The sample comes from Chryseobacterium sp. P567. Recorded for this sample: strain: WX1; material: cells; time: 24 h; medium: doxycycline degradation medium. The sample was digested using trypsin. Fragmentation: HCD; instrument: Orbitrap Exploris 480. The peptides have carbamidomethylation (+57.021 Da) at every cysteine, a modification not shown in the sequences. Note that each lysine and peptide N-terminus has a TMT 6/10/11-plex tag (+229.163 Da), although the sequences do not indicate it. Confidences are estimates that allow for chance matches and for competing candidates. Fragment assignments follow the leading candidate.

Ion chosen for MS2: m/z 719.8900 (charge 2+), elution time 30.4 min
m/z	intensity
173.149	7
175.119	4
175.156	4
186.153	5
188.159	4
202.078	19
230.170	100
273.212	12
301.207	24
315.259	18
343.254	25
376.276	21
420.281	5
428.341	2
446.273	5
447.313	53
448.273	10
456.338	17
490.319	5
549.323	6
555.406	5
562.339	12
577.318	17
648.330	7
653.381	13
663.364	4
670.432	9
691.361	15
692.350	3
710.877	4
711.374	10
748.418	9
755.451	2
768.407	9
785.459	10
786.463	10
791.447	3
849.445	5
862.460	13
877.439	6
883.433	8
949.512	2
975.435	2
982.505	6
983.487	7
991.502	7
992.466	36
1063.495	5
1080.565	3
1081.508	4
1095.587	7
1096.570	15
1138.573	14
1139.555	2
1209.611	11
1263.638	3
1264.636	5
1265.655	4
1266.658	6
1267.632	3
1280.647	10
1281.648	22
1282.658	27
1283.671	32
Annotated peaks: {"230.170": "tag ion", "273.212": "a(1)", "301.207": "b(1)", "376.276": "y(1)", "420.281": "a(2)", "447.313": "y(2)", "448.273": "b(2)", "549.323": "a(3)", "562.339": "y(3)", "577.318": "b(3)", "663.364": "a(4)", "691.361": "b(4)", "711.374": "prec-NH3 2+", "748.418": "y(4)", "849.445": "a(5)", "862.460": "y(5)", "877.439": "b(5)", "975.435": "b(6)-NH3", "991.502": "y(6)", "992.466": "b(6)", "1063.495": "b(7)", "1138.573": "y(7)"}
Ranking:
#1 AFENWN(deam)AK - 0.99
Modifications: deamidation on N6; Error: -0.3 ppm; Backbone bonds with an ion: 7 of 7; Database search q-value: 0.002; Order taken from the database: none